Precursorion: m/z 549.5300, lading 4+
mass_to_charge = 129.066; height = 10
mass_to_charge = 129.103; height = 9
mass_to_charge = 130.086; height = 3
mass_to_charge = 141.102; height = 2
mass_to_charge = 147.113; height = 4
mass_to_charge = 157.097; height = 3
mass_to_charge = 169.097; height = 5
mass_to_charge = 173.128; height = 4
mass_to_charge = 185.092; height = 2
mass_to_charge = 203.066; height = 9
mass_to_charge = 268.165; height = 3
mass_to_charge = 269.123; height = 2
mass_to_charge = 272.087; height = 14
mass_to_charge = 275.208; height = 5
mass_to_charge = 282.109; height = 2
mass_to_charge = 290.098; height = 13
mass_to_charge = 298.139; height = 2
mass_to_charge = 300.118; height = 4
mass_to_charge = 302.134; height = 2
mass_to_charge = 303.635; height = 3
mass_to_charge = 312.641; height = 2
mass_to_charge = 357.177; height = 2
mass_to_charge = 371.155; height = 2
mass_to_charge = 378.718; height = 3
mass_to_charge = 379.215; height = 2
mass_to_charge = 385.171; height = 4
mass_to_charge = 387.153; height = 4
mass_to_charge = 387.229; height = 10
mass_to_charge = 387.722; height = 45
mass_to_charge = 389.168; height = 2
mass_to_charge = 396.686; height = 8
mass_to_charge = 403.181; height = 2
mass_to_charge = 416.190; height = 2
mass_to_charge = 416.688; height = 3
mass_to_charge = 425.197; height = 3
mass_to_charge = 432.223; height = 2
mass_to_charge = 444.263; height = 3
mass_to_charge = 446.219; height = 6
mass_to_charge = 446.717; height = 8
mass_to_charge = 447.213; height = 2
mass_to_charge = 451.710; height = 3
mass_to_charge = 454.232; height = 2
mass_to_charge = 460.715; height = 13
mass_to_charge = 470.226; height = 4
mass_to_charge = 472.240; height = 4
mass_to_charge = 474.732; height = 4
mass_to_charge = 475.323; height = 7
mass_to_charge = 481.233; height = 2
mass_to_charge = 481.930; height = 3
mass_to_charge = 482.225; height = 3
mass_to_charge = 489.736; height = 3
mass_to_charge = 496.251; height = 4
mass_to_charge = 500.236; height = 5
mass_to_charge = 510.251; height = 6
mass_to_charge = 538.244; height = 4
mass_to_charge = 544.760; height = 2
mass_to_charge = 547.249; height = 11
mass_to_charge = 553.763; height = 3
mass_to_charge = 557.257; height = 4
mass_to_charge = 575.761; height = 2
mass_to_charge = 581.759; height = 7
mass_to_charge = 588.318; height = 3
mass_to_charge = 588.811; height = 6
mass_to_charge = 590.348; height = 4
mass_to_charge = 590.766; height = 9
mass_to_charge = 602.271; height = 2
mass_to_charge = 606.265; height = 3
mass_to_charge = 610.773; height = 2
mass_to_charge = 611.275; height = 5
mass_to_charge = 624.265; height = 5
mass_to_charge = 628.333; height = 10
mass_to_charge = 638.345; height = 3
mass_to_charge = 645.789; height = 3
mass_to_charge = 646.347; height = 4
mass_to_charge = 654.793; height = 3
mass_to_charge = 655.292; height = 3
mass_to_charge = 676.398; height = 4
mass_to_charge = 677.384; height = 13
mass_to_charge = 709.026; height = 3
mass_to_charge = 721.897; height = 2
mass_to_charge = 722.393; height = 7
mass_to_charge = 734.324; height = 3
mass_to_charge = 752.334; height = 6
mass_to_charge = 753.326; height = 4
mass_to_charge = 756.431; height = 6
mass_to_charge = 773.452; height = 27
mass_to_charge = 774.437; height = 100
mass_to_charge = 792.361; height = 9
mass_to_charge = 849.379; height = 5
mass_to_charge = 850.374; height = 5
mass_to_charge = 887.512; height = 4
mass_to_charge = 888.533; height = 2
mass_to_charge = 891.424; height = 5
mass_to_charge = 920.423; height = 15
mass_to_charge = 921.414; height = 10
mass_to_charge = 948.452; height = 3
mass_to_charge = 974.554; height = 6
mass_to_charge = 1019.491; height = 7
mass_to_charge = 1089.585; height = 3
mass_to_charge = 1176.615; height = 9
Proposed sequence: AGPSQHSSPAVSDSLPSN(+0.98)SLKK (very high, 99%)
Chemical formula: C92H151N27O35 | Error: +2.0 ppm | Explained intensity: 68% | Cleavages seen: 14 of 21 | From protein: Dual specificity mitogen-activated protein kinase kinase 5 (MAP2K5, Q13163) | Protein positions: 126-147 | Protein's organism: Homo sapiens | Measured neutral mass: 2194.091 Da | Order taken from the database: A1-G2, P3-S8, S19-L20
Peak labels:
y1 147.113
y2 275.208
y4 475.323
y5 590.348
y6 677.384
y7 774.437
y7²⁺ 387.722
y8 887.512
y8²⁺ 444.263
y9 974.554
y10 1089.585
y11 1176.615
y11²⁺ 588.811
y12²⁺ 638.345
y14²⁺ 722.393
y14³⁺ 481.930
b2 129.066
b8 752.334
b9 849.379
b9²⁺ 425.197
b10 920.423
b10²⁺ 460.715
b11 1019.491
b11²⁺ 510.251
b12²⁺ 553.763
b13²⁺ 611.275
b14²⁺ 654.793
y1-H2O 129.103
y1-NH3 130.086
y7-H2O 756.431
y7-H2O²⁺ 378.718
y7-NH3²⁺ 379.215
b8-H2O 734.324
b9-H2O²⁺ 416.190
b9-NH3²⁺ 416.688
b10-H2O²⁺ 451.710
b12-H2O²⁺ 544.760
b13-H2O²⁺ 602.271
b14-H2O²⁺ 645.789
internal PA-CO 141.102
internal PS-CO 157.097
internal PA 169.097
internal PS 185.092
internal SD 203.066
internal PAV 268.165
internal SDS-H2O 272.087
internal PSN(+0.98)-H2O 282.109
internal SDS 290.098
internal PSN(+0.98) 300.118
internal VSD 302.134
internal PSN(+0.98)S 387.153
internal VSDS 389.168
internal SDSL 403.181
internal PAVSD 470.226
internal PSN(+0.98)SL 500.236
internal PAVSDS 557.257
internal PSN(+0.98)SLK 628.333
b14²⁺ iso1 655.292

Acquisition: Sample: Homo sapiens. Proteins were cut into peptides with trypsin. The experiment used HCD for fragmentation.